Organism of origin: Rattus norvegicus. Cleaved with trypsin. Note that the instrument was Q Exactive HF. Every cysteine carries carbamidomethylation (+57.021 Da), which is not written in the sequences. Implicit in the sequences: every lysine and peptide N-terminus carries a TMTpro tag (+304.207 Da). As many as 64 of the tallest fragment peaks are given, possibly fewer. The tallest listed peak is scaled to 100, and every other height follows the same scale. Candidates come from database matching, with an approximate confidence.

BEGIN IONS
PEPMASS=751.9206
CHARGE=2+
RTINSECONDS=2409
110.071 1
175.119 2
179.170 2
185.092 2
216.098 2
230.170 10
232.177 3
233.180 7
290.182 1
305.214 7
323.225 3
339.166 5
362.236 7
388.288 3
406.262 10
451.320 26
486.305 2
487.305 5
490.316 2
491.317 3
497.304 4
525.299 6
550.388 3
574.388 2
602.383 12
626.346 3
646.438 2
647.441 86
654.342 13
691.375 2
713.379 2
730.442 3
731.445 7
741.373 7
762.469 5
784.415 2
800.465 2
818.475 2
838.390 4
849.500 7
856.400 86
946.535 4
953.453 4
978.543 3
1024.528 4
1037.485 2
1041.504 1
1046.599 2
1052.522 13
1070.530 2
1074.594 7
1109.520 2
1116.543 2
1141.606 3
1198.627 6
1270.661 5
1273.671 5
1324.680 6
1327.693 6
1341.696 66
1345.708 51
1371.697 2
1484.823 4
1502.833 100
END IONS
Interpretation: GYESDPVK
Match confidence: 99%
Other candidates: none
Modifications: only the fixed ones
Calculated monoisotopic mass: 1501.8274 Da
Precursor error: -0.5 ppm
Share of listed intensity explained: 59%
Bond coverage: 7 of 7
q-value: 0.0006
From protein: DNA topoisomerase 2 (Top2b, A0A8I5Y7L4)
Position in protein: 1090-1097
Residues whose order the peaks leave open: none
Interpreted peaks: cleaved tag at 305.214 | b1 at 362.236 | y1 at 451.320 | a2 at 497.304 | b2 at 525.299 | y2 at 550.388 | a3 at 626.346 | y3 at 647.441 | b3 at 654.342 | a4 at 713.379 | b4 at 741.373 | y4 at 762.469 | b5-18 at 838.390 | y5 at 849.500 | b5 at 856.400 | b6 at 953.453 | y6 at 978.543 | a7 at 1024.528 | b7 at 1052.522 | y7 at 1141.606 | p at 1502.833